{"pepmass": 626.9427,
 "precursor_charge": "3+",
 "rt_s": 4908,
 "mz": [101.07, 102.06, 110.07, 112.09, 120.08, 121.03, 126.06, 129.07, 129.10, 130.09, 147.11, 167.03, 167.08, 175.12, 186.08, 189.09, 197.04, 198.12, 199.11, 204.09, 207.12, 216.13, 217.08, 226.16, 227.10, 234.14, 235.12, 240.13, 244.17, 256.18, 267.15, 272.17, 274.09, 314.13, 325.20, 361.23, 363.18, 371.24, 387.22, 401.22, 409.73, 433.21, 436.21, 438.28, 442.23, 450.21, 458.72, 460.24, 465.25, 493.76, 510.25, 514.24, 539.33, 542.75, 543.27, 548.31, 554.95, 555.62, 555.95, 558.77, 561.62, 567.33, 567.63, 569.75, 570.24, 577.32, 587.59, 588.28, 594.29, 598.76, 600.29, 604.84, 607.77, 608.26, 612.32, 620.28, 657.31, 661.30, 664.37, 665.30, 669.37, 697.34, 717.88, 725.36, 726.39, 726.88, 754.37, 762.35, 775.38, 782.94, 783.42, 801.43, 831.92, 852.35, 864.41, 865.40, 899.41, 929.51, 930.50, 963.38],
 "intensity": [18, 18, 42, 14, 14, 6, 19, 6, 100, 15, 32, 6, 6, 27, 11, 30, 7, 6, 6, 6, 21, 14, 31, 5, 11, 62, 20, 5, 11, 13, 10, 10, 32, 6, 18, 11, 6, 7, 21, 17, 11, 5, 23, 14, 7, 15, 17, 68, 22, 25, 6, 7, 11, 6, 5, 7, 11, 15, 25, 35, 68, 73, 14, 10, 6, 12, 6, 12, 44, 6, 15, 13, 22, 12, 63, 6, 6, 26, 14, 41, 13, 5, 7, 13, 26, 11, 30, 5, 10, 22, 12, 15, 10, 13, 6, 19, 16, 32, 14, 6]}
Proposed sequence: RVS[+79.9663]LEPHQGPGT[+79.9663]PESK (99%)
Elemental formula: C73H121N23O31P2 | Mass error: -0.6 ppm | Bonds covered: 9 of 15 | Source protein: Nuclear mitotic apparatus protein 1 (NUMA1, Q14980) | Location: 1989-2004 | Species: Homo sapiens
Peak annotations: 147.11: y1; 234.14: y2; 460.24: y4; 852.35: y8; 607.77: y11^2; 256.18: b2; 665.30: b5; 762.35: b6; 899.41: b7; 450.21: b7^2; 514.24: b8^2; 542.75: b9^2; 129.10: y1-18; 130.09: y1-17; 216.13: y2-18; 442.23: y4-18; 543.27: y5-98; 600.29: y6-98; 697.34: y7-98; 754.37: y8-98; 963.38: y9-17; 510.25: y10-98^2; 558.77: y11-98^2; 598.76: y11-18^2; 120.08: b2-17^2; 325.20: b3-98; 438.28: b4-98; 567.33: b5-98; 664.37: b6-98; 801.43: b7-98; 401.22: b7-98^2; 929.51: b8-98; 465.25: b8-98^2; 493.76: b9-98^2; 661.30: b12-98^2; 594.29: precursor-98^3; 189.09: internal ES-28; 199.11: internal EP-28; 207.12: internal PH-28; 217.08: internal ES; 227.10: internal EP; 235.12: internal PH; 314.13: internal PES; 363.18: internal PHQ; 101.07: immonium Q; 102.06: immonium E; 110.07: immonium H; 112.09: immonium R-17

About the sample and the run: The material is from Homo sapiens. Conditions of this sample: health: multiple myeloma; strain: MM.1S; extract: phosphopeptide enrichment (Fe3+-IMAC). Proteins were cut into peptides with trypsin. Spectra were recorded on Q Exactive Plus using HCD fragmentation.